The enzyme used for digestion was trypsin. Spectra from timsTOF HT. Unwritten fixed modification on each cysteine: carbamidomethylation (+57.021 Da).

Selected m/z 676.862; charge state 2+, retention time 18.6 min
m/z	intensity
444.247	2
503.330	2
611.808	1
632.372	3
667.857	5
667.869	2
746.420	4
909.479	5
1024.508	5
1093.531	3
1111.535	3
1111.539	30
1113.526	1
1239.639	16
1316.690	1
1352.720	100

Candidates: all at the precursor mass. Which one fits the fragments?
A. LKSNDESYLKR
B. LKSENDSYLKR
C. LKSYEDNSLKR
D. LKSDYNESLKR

D. How many b and y ions match? 3 for A, 3 for B, 4 for C and 8 for D.

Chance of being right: 99%
Matched peaks:
444.247	b4
503.330	y4
611.808	y10-NH3++
632.372	y5
667.857	precursor-H2O++
746.420	y6
909.479	y7
1024.508	y8
1093.531	y9-H2O
1111.539	y9
1239.639	y10
1352.720	precursor